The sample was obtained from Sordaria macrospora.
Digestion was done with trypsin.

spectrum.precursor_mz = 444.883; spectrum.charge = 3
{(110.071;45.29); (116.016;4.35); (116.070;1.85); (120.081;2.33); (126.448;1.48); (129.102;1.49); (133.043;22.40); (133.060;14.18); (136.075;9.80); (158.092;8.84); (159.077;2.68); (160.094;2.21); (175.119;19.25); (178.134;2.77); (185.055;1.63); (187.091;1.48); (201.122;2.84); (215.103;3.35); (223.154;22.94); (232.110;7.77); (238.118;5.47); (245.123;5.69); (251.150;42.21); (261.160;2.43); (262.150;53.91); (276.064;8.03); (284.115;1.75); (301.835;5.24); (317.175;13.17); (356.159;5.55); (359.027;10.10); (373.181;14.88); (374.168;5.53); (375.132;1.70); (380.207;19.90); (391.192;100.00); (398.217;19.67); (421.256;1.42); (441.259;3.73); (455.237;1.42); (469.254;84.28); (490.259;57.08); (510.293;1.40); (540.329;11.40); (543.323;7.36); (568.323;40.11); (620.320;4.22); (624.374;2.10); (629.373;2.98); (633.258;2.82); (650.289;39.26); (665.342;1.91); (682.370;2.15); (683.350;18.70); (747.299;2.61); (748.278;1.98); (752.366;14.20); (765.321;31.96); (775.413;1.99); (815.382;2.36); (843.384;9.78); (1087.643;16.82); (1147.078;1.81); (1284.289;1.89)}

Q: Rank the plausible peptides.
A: HLFAVDC(cam)VESR, probability 99%

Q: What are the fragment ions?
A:
- 175.12: y1 +R
- 262.15: y2 +S
- 391.19: y3 +E
- 490.26: y4 +V
- 650.29: y5 +C(cam)
- 765.32: y6 +D
- 251.15: b2 +HL
- 398.22: b3 +F
- 469.25: b4 +A
- 568.32: b5 +V
- 683.35: b6 +D
- 843.38: b7 +C(cam)
- 158.09: y1-NH3
- 245.12: y2-NH3
- 373.18: y3-H2O
- 374.17: y3-NH3
- 633.26: y5-NH3
- 747.30: y6-H2O
- 380.21: b3-H2O
- 665.34: b6-H2O
- 223.15: a2
- 441.26: a4
- 540.33: a5
- 815.38: a7
- 215.10: internal VD
- 261.16: internal LF
- 276.06: internal DC(cam)
- 375.13: internal VDC(cam)
- 110.07: immonium H
- 120.08: immonium F
- 133.04: immonium C(cam)

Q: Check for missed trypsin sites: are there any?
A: No.

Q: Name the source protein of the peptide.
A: S-(Hydroxymethyl)glutathione dehydrogenase (SMACR_00118, A0A8S8ZQR7), residues 215 to 225.

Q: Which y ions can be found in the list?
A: y1, y2, y3, y4, y5 and y6.

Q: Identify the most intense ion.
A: m/z 391.192, ion y3, the last 3 residues (ESR), charge 1+.